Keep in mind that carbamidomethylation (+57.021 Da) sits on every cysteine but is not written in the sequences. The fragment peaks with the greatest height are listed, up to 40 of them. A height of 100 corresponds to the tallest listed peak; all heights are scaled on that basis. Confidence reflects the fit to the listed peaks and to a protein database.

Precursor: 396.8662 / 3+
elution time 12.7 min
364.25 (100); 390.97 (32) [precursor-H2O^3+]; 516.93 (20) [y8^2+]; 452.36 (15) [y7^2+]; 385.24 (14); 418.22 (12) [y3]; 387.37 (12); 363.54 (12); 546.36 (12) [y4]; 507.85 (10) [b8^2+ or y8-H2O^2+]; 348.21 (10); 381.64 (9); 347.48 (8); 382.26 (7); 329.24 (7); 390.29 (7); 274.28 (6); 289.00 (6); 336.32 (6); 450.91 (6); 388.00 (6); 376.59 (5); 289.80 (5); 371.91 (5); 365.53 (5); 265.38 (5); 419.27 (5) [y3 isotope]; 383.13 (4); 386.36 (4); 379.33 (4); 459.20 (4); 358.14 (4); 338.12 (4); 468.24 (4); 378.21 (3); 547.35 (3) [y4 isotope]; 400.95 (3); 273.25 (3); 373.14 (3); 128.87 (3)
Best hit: [+27.9949]-KEDIEKENR 0.85
Modifications: formylation on the N-terminus | Calculated monoisotopic mass: 1187.5782 Da | Matched intensity: 28% | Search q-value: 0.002 | Protein match: Troponin I, cardiac muscle (Tnni3, P48787) | Protein positions: 179-187 | Species: Mus musculus | Neutral mass: 1187.577 Da | Order not fixed by the main ion series: D3-E5, E7-R9

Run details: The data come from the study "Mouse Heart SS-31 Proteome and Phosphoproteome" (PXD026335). The sample derives from Mus musculus. Sample details: material: heart; extract: phosphopeptide enrichment (Fe-IMAC); method: LTQ Orbitrap Velos, CID ion trap MS/MS. Digestion was done with trypsin. Precursors were fragmented using CID. Fragments were measured at unit resolution, so match them within 0.5 m/z.